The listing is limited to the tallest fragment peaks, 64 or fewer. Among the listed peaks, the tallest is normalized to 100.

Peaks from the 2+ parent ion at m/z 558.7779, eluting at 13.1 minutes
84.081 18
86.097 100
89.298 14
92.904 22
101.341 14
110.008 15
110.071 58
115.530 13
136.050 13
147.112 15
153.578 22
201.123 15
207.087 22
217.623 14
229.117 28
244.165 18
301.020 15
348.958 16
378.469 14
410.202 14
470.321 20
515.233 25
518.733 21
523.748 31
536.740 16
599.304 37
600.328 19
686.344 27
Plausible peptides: {"IDTTSPNGSPK": 0.99}
Elemental formula: C46H77N13O19
Theoretical neutral mass: 1115.5459 Da
Precursor mass error: -4.1 ppm
Explained intensity: 34%
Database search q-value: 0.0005
Taxon: Nitrospira moscoviensis
Stretches of unproven order: I1-D2, S5-S9
Peaks accounted for: 86.097: immonium L/I, 229.117: b2, 686.344: y7, 84.081: immonium K-NH3, 244.165: y2, 201.123: a2, 147.112: y1

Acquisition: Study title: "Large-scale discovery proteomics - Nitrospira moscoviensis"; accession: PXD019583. The sample material stems from Nitrospira moscoviensis. Deep discovery proteomics of the nitrite-oxidizing bacterium Nitrospira moscoviensis grown on nitrite in a membrane bioreactor, to confirm expression of a genome-scale metabolic model. A soluble/whole-cell protein digest was split into 8 high pH reversed-phase fractions, and a membrane protein fraction was digested with five protease schemes; each was injected in duplicate. Digested with trypsin. What were the spectra measured on? Q Exactive.